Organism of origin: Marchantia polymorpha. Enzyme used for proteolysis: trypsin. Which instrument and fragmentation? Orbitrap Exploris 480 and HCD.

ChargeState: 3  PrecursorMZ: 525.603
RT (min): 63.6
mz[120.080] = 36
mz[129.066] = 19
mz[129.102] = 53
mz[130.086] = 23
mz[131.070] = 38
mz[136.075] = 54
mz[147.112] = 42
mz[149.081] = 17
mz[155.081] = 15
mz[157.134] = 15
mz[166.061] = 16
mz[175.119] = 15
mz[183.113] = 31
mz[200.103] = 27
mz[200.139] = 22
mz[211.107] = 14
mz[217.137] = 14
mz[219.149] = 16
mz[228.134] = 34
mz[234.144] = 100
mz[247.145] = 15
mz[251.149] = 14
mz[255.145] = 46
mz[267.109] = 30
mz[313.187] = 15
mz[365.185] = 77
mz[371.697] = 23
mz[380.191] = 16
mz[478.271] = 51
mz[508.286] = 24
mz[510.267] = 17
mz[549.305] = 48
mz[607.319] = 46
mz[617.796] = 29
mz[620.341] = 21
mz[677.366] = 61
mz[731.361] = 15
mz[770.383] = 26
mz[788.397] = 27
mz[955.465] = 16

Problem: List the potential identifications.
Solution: LNIHEYQGAALMSK
Reliability: 99%
Alternative assignments: none found

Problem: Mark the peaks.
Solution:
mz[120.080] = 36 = unknown
mz[129.066] = 19 = int. GA
mz[129.102] = 53 = y1-H2O+
mz[130.086] = 23 = y1-NH3+
mz[131.070] = 38 = unknown
mz[136.075] = 54 = imm Y
mz[147.112] = 42 = y1+
mz[149.081] = 17 = unknown
mz[155.081] = 15 = unknown
mz[157.134] = 15 = unknown
mz[166.061] = 16 = unknown
mz[175.119] = 15 = unknown
mz[183.113] = 31 = unknown
mz[200.103] = 27 = int. GAA
mz[200.139] = 22 = a2+
mz[211.107] = 14 = b2-NH3+
mz[217.137] = 14 = unknown
mz[219.149] = 16 = unknown
mz[228.134] = 34 = b2+
mz[234.144] = 100 = y2+
mz[247.145] = 15 = unknown
mz[251.149] = 14 = int. IH
mz[255.145] = 46 = unknown
mz[267.109] = 30 = int. HE
mz[313.187] = 15 = int. GAAL
mz[365.185] = 77 = y3+
mz[371.697] = 23 = unknown
mz[380.191] = 16 = int. IHE
mz[478.271] = 51 = unknown
mz[508.286] = 24 = unknown
mz[510.267] = 17 = unknown
mz[549.305] = 48 = y5+
mz[607.319] = 46 = b5+
mz[617.796] = 29 = y11++
mz[620.341] = 21 = y6+
mz[677.366] = 61 = y7+
mz[731.361] = 15 = y13++
mz[770.383] = 26 = b6+
mz[788.397] = 27 = y8-NH3+
mz[955.465] = 16 = b8+